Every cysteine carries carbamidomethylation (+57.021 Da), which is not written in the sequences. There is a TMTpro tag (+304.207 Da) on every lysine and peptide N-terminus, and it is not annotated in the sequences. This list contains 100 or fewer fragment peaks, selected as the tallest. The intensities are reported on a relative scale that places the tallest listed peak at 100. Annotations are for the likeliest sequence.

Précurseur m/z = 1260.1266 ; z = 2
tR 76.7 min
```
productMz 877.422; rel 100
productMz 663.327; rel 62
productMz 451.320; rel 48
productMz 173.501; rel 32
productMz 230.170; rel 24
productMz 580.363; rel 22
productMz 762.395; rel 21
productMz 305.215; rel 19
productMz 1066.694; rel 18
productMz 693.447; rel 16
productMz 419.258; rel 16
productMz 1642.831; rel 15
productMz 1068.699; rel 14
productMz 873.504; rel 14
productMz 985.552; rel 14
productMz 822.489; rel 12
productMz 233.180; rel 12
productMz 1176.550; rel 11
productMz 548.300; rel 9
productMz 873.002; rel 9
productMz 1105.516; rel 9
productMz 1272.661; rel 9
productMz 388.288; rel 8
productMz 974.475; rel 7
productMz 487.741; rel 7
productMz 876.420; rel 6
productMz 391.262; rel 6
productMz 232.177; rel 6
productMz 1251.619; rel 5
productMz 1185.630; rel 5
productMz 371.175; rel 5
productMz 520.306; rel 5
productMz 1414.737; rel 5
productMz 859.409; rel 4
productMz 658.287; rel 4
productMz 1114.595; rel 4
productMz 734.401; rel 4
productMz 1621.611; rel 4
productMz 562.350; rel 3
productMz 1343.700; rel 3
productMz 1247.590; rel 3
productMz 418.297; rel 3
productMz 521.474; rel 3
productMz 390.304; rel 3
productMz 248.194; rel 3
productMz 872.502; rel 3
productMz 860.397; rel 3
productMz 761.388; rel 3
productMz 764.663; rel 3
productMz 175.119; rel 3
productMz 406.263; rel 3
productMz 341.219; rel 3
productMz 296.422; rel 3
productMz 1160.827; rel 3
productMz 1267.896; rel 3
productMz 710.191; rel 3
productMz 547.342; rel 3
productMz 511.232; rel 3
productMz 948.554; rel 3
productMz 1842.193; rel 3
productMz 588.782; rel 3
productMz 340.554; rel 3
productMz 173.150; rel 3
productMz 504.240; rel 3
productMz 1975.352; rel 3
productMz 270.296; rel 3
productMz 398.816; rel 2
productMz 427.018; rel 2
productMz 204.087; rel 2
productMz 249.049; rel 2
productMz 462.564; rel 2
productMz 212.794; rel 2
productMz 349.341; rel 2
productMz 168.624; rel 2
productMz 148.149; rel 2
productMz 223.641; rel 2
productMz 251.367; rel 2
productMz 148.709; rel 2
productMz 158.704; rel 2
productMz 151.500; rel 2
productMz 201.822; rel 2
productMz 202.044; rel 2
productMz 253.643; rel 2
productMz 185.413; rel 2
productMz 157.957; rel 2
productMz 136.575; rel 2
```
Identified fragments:
- 451.32: y1 +K
- 580.36: y2 +E
- 693.45: y3 +L
- 822.49: y4 +E
- 985.55: y5 +Y
- 1114.60: y6 +E
- 1185.63: y7 +A
- 1272.66: y8 +S
- 1343.70: y9 +A
- 1414.74: y10 +A
- 1642.83: y12 +PM
- 419.26: b1 +N
- 548.30: b2 +E
- 663.33: b3 +D
- 762.40: b4 +V
- 877.42: b5 +D
- 974.48: b6 +P
- 1105.52: b7 +M
- 1176.55: b8 +A
- 1247.59: b9 +A
- 562.35: y2-18
- 859.41: b5-18
- 860.40: b5-17
- 391.26: a1
- 520.31: a2
- 734.40: a4
- 1251.62: precursor-17^2
- 371.18: internal-PMAA
- 305.22: whole tag
Putative IDs:
- NEDVDPMAASAEYELEK (confidence 99%)
Chemical formula: C96[13C]14H173N21[15N]4O39S
Mass error: -0.3 ppm
Share of listed intensity explained: 63%
Source protein: Neurabin-2 (Ppp1r9b, O35274)
Precursor neutral mass: 2518.239 Da
Residues whose order the peaks leave open: none

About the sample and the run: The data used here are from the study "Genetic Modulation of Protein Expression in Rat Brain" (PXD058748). The specimen is from Rattus norvegicus. Experimental condition: material: whole brain. The peptides come from proteins digested with trypsin. The instrument was Orbitrap Fusion, and the fragmentation method was HCD.